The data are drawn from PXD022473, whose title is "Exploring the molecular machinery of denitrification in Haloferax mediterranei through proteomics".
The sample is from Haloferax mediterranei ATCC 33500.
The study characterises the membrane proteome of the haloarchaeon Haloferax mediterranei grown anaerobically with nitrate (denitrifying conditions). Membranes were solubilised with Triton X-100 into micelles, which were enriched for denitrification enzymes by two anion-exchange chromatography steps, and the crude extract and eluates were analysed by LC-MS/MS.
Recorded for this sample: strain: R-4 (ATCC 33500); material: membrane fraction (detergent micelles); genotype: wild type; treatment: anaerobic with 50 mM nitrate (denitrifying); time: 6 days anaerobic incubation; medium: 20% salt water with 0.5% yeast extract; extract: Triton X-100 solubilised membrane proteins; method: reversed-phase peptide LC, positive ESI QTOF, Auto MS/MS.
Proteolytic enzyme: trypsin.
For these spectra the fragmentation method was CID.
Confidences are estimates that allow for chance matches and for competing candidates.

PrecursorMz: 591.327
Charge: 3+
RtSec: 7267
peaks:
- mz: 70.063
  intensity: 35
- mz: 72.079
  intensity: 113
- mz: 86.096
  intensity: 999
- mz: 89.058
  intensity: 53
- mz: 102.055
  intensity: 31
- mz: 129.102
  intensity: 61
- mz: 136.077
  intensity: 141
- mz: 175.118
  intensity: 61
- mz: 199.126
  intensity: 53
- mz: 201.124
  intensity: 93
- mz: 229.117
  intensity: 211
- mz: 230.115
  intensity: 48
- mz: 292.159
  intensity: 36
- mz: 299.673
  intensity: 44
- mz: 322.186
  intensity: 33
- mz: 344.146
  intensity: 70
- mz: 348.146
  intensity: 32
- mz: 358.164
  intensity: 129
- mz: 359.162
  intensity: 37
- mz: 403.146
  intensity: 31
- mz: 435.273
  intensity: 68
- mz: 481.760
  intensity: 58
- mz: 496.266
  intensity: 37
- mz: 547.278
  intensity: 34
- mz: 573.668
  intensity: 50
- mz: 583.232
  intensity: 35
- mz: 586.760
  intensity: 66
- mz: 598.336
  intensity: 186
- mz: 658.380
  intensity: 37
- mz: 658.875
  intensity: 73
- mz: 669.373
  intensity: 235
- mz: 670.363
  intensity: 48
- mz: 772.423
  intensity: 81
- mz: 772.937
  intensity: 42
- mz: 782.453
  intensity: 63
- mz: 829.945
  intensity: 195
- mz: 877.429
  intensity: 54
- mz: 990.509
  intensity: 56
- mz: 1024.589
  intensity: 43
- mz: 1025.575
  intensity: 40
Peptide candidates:
1) IDEVYKELLAYLFR 0.99
Mods: none; Formula: C85H130N18O23; Explained intensity: 77%; Backbone bonds with an ion: 12 of 13; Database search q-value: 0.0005; Measured neutral mass: 1770.959 Da
Fragment ions: immonium V 72.079; immonium L/I 86.096; immonium E 102.055; immonium Y 136.077; y(1) 175.118; a(2) 201.124; b(2) 229.117; y(4) 2+ 299.673; y(2) 322.186; internal DEV 344.146; b(3) 358.164; y(3) 435.273; y(4) 598.336; y(10) 2+ 658.380; y(5) 669.373; y(12) 2+ 772.423; y(6) 782.453; y(13) 2+ 829.945; b(7) 877.429; b(8) 990.509; y(8) 1024.589